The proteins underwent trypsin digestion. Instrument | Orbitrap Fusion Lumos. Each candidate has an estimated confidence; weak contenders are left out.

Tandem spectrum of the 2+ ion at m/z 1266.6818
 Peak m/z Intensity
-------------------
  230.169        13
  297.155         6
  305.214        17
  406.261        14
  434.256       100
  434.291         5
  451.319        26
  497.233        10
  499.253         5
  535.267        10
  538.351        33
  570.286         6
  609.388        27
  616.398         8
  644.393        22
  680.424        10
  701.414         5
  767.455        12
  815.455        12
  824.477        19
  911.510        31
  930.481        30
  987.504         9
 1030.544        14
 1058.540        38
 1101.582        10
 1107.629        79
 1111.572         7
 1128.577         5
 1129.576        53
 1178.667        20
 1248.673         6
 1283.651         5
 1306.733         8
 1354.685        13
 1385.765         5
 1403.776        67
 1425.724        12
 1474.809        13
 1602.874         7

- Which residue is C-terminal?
  Lysine [K].

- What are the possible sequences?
  [TMTpro]-EPLGNDGAAPGAAPVSGSAASK[TMTpro]
Estimated confidence: near certain

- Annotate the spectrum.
  internal GAAP (297.155), tag ion (305.214), a1 (406.261), b1 (434.256), y1-NH3 (434.291), y1 (451.319), internal PLGND (497.233), internal PVSGSA (499.253), y2 (538.351), y3 (609.388), a3 (616.398), b3 (644.393), y4 (680.424), b4 (701.414), y5 (767.455), b5 (815.455), y6 (824.477), y7 (911.510), b6 (930.481), b7 (987.504), a8 (1030.544), b8 (1058.540), a9 (1101.582), y9 (1107.629), b9-H2O (1111.572), b9 (1129.576), y10 (1178.667), b11 (1283.651), y12 (1306.733), b12 (1354.685), y13-H2O (1385.765), y13 (1403.776), b13 (1425.724), y14 (1474.809), y16 (1602.874)